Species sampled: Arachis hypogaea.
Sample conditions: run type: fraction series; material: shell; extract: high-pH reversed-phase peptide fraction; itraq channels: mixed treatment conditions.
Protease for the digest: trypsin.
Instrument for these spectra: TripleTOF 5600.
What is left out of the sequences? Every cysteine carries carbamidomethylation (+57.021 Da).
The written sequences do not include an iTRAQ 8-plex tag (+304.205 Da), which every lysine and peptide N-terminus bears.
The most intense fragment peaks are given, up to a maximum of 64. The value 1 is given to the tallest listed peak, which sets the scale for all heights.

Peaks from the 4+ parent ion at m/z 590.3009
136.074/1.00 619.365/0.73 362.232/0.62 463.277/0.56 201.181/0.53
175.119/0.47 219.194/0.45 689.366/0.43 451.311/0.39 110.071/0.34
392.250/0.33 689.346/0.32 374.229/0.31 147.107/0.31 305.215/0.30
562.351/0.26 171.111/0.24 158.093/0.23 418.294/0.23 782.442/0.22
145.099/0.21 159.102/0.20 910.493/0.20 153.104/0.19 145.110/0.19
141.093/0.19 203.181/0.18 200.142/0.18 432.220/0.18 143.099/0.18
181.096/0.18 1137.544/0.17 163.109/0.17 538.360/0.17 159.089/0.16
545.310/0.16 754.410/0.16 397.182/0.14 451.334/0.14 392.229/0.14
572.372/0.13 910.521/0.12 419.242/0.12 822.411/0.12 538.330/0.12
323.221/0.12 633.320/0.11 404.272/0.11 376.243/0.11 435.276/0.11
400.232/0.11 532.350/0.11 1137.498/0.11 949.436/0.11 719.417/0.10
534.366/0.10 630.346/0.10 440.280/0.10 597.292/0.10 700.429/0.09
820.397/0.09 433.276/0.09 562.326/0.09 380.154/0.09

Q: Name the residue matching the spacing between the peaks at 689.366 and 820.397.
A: A difference of 131.031 is observed; it matches methionine (M), residue mass 131.040.

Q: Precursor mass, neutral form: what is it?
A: 2357.174 Da, from (m/z − 1.00728) × 4.

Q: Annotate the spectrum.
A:
ion	m/z
imm. Y	136.074
y1-NH3	158.093
y1	175.119
tag ion	305.215
b1	392.250
y3	432.220
b2	463.277
a3	534.366
y4	545.310
b3	562.351
b4	619.365
y6	689.366
b5	782.442
y7	820.397
b6	910.493
y8	949.436

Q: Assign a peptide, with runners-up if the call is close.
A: SAVGYQPTLSTEMGSLQER
Reliability: 99%
Not ruled out: -